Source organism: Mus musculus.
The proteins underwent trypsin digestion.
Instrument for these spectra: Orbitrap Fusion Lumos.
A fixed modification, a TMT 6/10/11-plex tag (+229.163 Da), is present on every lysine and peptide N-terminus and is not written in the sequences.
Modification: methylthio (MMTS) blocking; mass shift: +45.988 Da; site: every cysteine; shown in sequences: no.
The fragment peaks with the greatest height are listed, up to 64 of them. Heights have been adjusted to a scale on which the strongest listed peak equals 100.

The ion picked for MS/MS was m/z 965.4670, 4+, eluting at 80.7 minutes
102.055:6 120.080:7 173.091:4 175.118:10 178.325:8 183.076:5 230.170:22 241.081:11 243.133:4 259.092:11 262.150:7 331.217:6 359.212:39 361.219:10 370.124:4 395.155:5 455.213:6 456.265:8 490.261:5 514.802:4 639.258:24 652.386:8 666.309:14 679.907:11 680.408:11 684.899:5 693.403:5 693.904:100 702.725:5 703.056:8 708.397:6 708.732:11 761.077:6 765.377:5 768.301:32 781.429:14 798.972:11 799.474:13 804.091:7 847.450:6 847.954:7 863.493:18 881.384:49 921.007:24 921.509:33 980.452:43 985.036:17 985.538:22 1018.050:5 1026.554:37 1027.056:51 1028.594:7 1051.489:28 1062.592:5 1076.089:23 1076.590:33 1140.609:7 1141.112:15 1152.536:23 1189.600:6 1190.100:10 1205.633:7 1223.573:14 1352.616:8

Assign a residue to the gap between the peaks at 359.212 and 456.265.
With a residue mass of 97.053, proline (P) matches the gap of 97.053.

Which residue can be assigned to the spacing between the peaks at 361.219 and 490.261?
For a gap of 129.042, the match is glutamate (E), with residue mass 129.043.

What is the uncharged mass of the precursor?
The neutral mass is 3857.839 Da, from (m/z − 1.00728) × 4.

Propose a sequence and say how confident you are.
EPPVEFTKPLEDQT[Phospho]VEEEATAVLECEVSR
Confidence in the match: 0.99

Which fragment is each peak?
y(1) at 175.118; y(2) at 262.150; y(3) at 361.219; y(4) at 490.261; y(5) at 639.258; y(6) at 768.301; y(7) at 881.384; y(8) at 980.452; y(9) at 1051.489; y(10) at 1152.536; y(11) at 1223.573; y(12) at 1352.616; b(1) at 359.212; b(2) at 456.265; b(4) at 652.386; b(5) at 781.429; b(8)^2 at 693.904; b(10)^2 at 798.972; b(11)^2 at 863.493; b(12)^2 at 921.007; b(13)^2 at 985.036; b(16)^2 at 1189.600; b(8)-H2O^2 at 684.899; b(14)-H3PO4^2 at 1026.554; b(15)-H3PO4^2 at 1076.089; b(16)-H3PO4^2 at 1140.609; a(1) at 331.217; int. AT at 173.091; int. EE-H2O at 241.081; int. LE at 243.133; int. EE at 259.092; int. PLED at 455.213; immonium E at 102.055; immonium F at 120.080; whole tag at 230.170; b(10)^2+i at 799.474; b(12)^2+i at 921.509; b(13)^2+i at 985.538; b(14)-H3PO4^2+i at 1027.056; b(15)-H3PO4^2+i at 1076.590; b(16)-H3PO4^2+i at 1141.112; b(16)^2+i at 1190.100

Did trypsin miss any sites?
No site was missed.

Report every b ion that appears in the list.
b1, b2, b4, b5, b8, b10, b11, b12, b13 and b16.

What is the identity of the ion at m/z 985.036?
The signal at m/z 985.036 corresponds to b(13)^2, namely the first 13 residues (EPPVEFTKPLEDQ), charge 2+.